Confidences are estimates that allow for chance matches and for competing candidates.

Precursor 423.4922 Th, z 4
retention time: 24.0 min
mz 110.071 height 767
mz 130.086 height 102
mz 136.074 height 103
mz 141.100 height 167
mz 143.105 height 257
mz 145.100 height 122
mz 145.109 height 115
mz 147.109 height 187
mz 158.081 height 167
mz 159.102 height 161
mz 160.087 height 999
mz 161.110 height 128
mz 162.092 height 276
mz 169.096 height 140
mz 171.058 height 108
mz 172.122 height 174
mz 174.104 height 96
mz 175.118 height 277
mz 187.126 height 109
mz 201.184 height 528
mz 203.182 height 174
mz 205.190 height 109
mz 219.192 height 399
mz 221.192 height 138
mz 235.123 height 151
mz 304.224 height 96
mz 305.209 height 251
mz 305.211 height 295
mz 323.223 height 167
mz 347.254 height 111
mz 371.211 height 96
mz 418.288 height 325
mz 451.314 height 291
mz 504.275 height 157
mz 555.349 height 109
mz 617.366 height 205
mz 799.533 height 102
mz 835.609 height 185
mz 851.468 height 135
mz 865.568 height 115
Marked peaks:
y1: 175.118
y4: 504.275
y7: 851.468
b2: 555.349
b4^2+: 371.211
immonium H: 110.071
tag ion: 305.211
Top hit: [+304.2054]-LHGEVPHIEVTR
Reliability: 99%
Molecular formula: C68[13C]7H123N22[15N]O21
Calculated mass: 1689.9469 Da
Error: -4.3 ppm
Intensity explained: 21%
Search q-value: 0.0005
Protein: RAB11-binding protein RELCH (Relch, Q148V7)
Location: 775-786
Taxon: Mus musculus

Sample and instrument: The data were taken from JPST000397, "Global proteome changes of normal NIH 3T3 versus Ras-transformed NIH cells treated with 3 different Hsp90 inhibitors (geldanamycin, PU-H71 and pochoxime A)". The sample was sourced from Mus musculus. Sample details: material: cultured fibroblast cells; time: 24 h treatment; medium: DMEM with 10% fetal bovine serum; mixed in run: normal NIH-3T3 and Ras-transformed NIH-3T3 cells treated with vehicle (DMSO), geldanamycin, PU-H71 or pochoxime A. The peptides come from proteins digested with trypsin. The data come from TripleTOF 5600.